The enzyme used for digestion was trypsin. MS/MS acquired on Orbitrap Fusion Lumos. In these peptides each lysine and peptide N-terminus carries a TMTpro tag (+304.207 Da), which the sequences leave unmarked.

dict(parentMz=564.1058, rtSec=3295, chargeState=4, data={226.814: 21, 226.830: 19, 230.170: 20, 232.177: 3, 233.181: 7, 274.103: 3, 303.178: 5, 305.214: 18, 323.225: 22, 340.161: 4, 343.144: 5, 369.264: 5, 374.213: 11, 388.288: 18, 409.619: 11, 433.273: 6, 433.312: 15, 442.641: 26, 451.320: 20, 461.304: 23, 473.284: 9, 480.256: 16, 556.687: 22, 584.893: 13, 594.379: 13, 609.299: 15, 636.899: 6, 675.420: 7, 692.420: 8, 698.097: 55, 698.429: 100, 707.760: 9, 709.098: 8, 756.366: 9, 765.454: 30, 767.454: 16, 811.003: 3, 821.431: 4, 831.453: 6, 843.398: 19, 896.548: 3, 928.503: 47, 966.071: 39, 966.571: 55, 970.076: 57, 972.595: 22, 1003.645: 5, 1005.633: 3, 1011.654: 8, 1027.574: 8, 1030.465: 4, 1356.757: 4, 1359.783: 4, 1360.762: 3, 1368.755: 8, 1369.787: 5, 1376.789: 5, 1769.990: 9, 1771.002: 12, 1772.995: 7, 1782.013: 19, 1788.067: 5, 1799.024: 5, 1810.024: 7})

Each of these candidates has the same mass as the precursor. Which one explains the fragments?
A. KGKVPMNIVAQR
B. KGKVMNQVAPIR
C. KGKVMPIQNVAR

The answer is KGKVPMNIVAQR, option A.

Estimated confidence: almost certain
Annotated peaks: 303.178: y2+ | 305.214: intact tag | 369.264: b1++ | 374.213: y3+ | 409.619: b3+++ | 442.641: b4+++ | 473.284: y4+ | 556.687: b7+++ | 594.379: b8+++ | 831.453: y7+ | 928.503: y8+ | 1027.574: y9+